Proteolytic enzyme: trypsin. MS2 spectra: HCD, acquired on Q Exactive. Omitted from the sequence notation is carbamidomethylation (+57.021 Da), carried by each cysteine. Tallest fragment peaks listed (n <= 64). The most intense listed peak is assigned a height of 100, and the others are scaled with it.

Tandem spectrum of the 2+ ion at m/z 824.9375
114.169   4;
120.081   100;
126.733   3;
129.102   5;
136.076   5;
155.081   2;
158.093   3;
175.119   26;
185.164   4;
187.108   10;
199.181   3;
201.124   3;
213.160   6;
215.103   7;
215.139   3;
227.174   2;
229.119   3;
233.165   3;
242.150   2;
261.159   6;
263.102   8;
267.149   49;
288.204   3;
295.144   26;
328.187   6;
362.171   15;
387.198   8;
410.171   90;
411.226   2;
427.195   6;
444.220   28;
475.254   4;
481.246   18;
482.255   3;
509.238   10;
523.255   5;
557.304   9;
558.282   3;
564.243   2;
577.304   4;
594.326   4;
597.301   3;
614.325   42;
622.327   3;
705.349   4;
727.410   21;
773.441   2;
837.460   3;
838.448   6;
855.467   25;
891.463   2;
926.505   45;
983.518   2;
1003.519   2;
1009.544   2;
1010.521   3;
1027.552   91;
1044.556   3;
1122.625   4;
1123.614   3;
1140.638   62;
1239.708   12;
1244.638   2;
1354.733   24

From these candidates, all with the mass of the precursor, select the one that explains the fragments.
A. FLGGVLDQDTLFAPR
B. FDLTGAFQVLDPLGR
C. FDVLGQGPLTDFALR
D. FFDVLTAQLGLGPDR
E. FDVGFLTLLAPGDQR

Option D. Matched b and y ions by option: 2 for A, 3 for B, 5 for C, 16 for D and 3 for E.

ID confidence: almost certain, 99%
Matched peaks: 120.08 -> immonium F, 155.08 -> GP internal, 158.09 -> y1-NH3, 175.12 -> y1, 185.16 -> VL-CO internal, 187.11 -> DV-CO internal, 213.16 -> VL internal, 215.10 -> DV internal, 215.14 -> LT internal, 242.15 -> QL internal, 263.10 -> FD internal, 267.15 -> a2, 295.14 -> b2, 328.19 -> DVL internal, 362.17 -> FDV internal, 387.20 -> y3, 410.17 -> b3, 427.20 -> y4-NH3, 444.22 -> y4, 475.25 -> FDVL internal, 481.25 -> a4, 509.24 -> b4, 557.30 -> y5, 594.33 -> a5, 597.30 -> y6-NH3, 614.33 -> y6, 622.33 -> b5, 727.41 -> y7, 837.46 -> y8-H2O, 838.45 -> y8-NH3, 855.47 -> y8, 926.51 -> y9, 1009.54 -> y10-H2O, 1010.52 -> y10-NH3, 1027.55 -> y10, 1122.63 -> y11-H2O, 1123.61 -> y11-NH3, 1140.64 -> y11, 1239.71 -> y12, 1354.73 -> y13